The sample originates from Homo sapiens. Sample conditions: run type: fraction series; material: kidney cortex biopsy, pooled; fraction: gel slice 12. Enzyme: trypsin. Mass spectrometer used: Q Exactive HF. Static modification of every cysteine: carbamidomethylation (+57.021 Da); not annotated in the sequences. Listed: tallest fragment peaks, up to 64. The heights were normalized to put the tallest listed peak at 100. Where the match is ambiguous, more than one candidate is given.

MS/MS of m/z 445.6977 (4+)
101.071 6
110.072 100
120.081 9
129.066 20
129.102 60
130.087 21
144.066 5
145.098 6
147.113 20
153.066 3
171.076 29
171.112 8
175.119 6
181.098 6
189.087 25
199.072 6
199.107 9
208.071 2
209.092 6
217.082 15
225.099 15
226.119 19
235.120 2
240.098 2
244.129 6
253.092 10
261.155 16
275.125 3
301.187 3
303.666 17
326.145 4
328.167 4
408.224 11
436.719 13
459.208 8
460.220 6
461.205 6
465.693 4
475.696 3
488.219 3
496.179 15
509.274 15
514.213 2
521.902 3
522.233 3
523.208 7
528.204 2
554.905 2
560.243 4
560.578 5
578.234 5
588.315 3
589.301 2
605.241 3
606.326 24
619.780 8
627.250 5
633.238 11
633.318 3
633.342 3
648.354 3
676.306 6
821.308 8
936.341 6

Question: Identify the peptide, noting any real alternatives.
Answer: TDTSHHDQDHPTFNK
Confidence: 0.99
Could also be: nothing close

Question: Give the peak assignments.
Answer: 110.072 (immonium H), 129.102 (y1-H2O), 189.087 (a2), 606.326 (y5), 130.087 (y1-NH3), 147.113 (y1), 303.666 (y5 2+), 261.155 (y2), 496.179 (internal HDQD), 217.082 (b2), 225.099 (internal SH), 509.274 (y4), 408.224 (y3), 253.092 (internal HD), 199.107 (internal PT), 120.081 (immonium F), 171.112 (internal PT-CO), 459.208 (y11 3+), 619.780 (y10 2+), 101.071 (immonium Q), 199.072 (b2-H2O), 244.129 (y2-NH3), 181.098 (internal PT-H2O), 460.220 (internal PTFN), 627.250 (b11-H2O 2+), 560.578 (y14 3+ isotope), 326.145 (internal TSH), 560.243 (y14 3+), 588.315 (y5-H2O), 275.125 (internal HH), 522.233 (y13 3+ isotope), 488.219 (y12 3+), 521.902 (y13 3+), 235.120 (internal HP), 589.301 (y5-NH3)

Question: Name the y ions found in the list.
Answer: y1, y2, y3, y4, y5, y10, y11, y12, y13 and y14.

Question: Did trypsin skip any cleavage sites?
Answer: No missed cleavages.